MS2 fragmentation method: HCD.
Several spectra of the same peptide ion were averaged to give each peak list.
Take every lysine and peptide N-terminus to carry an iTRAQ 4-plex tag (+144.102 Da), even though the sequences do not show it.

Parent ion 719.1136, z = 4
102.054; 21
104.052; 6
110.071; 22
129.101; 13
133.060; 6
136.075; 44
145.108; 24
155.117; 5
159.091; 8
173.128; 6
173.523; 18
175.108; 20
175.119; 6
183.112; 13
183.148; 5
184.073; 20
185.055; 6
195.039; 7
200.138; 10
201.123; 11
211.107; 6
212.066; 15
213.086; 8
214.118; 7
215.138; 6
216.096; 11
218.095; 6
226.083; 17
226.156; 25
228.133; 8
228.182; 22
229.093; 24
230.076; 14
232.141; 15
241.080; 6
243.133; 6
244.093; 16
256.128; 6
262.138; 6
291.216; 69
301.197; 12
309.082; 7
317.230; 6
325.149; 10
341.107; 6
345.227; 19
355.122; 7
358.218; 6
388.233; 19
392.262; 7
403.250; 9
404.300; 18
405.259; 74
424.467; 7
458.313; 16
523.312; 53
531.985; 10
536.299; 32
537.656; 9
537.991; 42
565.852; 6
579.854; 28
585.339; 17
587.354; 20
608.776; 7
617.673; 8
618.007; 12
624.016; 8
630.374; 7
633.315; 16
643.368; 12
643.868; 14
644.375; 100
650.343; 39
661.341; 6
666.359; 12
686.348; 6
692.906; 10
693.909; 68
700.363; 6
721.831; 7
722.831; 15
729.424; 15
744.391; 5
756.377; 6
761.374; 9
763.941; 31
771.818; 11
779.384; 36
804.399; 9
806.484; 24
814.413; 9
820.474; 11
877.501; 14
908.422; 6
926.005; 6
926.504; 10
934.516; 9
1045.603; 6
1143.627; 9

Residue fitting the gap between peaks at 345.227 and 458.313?
The spacing comes out at 113.086. That corresponds to leucine or isoleucine (L/I), residue mass 113.084.

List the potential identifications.
SILEGEKIEVAS[+79.9663]LNNEENMNK
Probability correct: 99%

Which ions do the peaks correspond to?
| m/z | ion |
|---|---|
| 102.054 | Imm-E |
| 104.052 | Imm-M |
| 145.108 | tag ion |
| 200.138 | internal-LN-CO |
| 215.138 | internal-LE-CO |
| 216.096 | internal-NE-CO |
| 226.083 | internal-NE-H2O |
| 228.133 | internal-LN |
| 229.093 | internal-NN |
| 232.141 | b1 |
| 243.133 | internal-LE |
| 244.093 | internal-NE |
| 291.216 | y1 |
| 317.230 | a2 |
| 345.227 | b2 |
| 388.233 | y2-NH3 |
| 405.259 | y2 |
| 458.313 | b3 |
| 523.312 | b7++ |
| 536.299 | y3 |
| 579.854 | b8++ |
| 587.354 | b4 |
| 633.315 | y4-NH3 |
| 644.375 | b5 |
| 650.343 | y4 |
| 661.341 | y20++++ |
| 693.909 | b10++ |
| 729.424 | b11++ |
| 761.374 | y5-H2O |
| 763.941 | b12-H3PO4++ |
| 779.384 | y5 |
| 820.474 | b13-H3PO4++ |
| 877.501 | b14-H3PO4++ |
| 908.422 | y6 |
| 934.516 | b15-H3PO4++ |
| 1045.603 | b7 |